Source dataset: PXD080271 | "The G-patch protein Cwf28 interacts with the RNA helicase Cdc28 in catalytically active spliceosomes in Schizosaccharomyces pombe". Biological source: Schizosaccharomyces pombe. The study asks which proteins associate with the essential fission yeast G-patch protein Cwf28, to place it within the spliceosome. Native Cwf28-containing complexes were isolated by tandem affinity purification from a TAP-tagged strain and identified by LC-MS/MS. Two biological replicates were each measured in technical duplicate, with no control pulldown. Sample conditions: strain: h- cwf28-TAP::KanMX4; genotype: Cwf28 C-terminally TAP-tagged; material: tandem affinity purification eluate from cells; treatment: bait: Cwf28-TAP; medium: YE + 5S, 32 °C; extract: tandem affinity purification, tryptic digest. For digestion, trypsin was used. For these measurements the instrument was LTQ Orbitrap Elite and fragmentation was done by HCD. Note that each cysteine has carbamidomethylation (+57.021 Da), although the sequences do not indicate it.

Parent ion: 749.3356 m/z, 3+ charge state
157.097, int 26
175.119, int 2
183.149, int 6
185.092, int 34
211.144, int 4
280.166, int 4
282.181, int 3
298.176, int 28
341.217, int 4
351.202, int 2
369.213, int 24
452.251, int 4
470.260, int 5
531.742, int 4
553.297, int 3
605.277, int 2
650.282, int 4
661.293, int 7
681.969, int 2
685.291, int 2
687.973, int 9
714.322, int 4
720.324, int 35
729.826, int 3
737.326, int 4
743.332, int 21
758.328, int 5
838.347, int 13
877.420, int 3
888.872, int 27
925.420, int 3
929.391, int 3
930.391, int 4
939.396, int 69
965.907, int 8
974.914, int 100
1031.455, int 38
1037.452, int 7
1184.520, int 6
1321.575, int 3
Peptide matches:
#1 SPIATTCGHHFCEQCAITR: very strong, 99%
Modified residues: only the fixed ones | Mass error: +1.0 ppm | Bonds covered: 13 of 18 | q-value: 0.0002 | Organism: Schizosaccharomyces pombe
Annotation: [(157.097, "a2"), (175.119, "y1"), (183.149, "internal PI-CO"), (185.092, "b2"), (211.144, "internal PI"), (280.166, "b3-H2O"), (282.181, "internal PIA"), (298.176, "b3"), (341.217, "a4"), (351.202, "b4-H2O"), (369.213, "b4"), (452.251, "b5-H2O"), (470.260, "b5"), (531.742, "b10^2+"), (553.297, "b6-H2O"), (605.277, "b11^2+"), (650.282, "y16^3+"), (661.293, "y10^2+"), (685.291, "b12^2+"), (687.973, "y17^3+"), (720.324, "y18^3+"), (729.826, "y11^2+"), (743.332, "prec-H2O^3+"), (758.328, "y12^2+"), (838.347, "y13^2+"), (877.420, "y7"), (888.872, "y14^2+"), (925.420, "b9"), (930.391, "y15-H2O^2+"), (939.396, "y15^2+"), (965.907, "y16-H2O^2+"), (974.914, "y16^2+"), (1031.455, "y17^2+"), (1037.452, "y8"), (1184.520, "y9"), (1321.575, "y10")]